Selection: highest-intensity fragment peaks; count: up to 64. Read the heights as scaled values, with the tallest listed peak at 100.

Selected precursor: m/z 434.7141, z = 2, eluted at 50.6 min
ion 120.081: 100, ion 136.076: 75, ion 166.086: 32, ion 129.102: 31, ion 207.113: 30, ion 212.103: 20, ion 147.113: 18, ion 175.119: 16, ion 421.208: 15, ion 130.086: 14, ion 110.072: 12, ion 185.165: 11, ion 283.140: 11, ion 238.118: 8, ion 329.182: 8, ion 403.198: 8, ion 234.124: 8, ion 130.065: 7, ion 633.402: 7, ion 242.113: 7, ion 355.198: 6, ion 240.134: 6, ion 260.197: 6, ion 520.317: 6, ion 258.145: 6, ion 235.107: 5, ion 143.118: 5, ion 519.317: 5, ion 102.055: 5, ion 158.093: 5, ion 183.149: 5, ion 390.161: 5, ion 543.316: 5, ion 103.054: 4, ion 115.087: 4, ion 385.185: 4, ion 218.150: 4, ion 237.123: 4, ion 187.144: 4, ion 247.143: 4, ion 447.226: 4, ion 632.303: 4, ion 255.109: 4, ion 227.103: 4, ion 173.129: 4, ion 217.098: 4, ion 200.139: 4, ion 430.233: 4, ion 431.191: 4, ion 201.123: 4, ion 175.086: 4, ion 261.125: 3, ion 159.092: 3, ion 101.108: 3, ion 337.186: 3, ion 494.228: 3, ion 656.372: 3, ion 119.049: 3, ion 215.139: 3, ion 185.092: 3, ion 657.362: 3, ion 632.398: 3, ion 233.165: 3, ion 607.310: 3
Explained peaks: 166.086 [y1], 237.123 [y2], 258.145 [b2], 421.208 [b3], 632.303 [b5], 431.191 [y4-NH3], 240.134 [b2-H2O], 403.198 [b3-H2O], 101.108 [a1], 212.103 [internal PN], 261.125 [internal YP], 283.140 [internal PNA], 102.055 [imm(E)], 120.081 [imm(F)], 136.076 [imm(Y)]
Best match: KEYPNAF
Assignment confidence: 90%
Monoisotopic mass: 867.4127 Da
Precursor mass error: +1.1 ppm
Matched intensity: 48%
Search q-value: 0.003
Protein: Ribulose bisphosphate carboxylase small subunit 1A, chloroplastic (RBCS-1A, P10795)
Location: 147-153
Neutral mass: 867.414 Da
Cleavage: one end was not made by the enzyme

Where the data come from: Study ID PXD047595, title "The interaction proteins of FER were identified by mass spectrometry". The sample was taken from Arabidopsis thaliana. The sample: genotype: FER-GFP transgenic; treatment: FER-GFP pull-down. The peptides result from digestion with trypsin. Mass spectrometer Q Exactive Plus, fragmentation HCD.